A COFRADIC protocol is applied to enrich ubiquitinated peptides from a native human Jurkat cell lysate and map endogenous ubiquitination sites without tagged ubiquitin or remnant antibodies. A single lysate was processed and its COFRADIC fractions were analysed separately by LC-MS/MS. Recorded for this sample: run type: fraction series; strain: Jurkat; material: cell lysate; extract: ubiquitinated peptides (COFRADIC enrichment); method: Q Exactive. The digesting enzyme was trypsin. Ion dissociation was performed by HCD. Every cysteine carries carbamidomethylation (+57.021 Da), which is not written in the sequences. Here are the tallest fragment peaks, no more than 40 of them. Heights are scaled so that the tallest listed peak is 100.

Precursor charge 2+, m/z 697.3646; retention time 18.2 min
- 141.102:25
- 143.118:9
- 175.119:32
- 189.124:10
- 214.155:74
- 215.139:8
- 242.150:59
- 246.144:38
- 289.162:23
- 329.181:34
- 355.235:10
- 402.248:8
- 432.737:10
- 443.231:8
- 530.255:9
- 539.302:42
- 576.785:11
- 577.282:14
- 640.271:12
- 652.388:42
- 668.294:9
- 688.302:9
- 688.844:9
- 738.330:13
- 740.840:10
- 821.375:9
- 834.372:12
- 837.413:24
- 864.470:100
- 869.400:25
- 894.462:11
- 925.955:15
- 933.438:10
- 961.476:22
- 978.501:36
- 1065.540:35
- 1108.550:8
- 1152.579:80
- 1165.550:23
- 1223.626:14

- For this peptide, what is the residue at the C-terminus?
  Arginine, written R.

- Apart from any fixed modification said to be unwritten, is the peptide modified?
  Yes, this peptide carries acetylation on the N-terminus.

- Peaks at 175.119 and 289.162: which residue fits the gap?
  Subtraction gives 114.043, which matches the residue mass of asparagine (N) (114.043).

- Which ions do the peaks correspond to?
  175.12: y1 +R | 289.16: y2 +N | 402.25: y3 +L | 539.30: y4 +H | 652.39: y5 +L | 864.47: y7 +PD | 432.74: y7++ | 978.50: y8 +N | 1065.54: y9 +S | 1152.58: y10 +S | 576.79: y10++ | 1223.63: y11 +A | 242.15: b2 +(ac)-KA | 329.18: b3 +S | 530.26: b5 +SN | 961.48: y8-NH3 | 837.41: b8-H2O | 143.12: a1 | 214.16: a2 | 688.84: parent-NH3++ | 577.28: y10++ isotope

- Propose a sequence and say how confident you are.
  (ac)-KASSNPDLHLNR, firm

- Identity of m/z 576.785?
  The ion y10++ gives the peak at m/z 576.785; it corresponds to the last 10 residues (SSNPDLHLNR), charge 2+.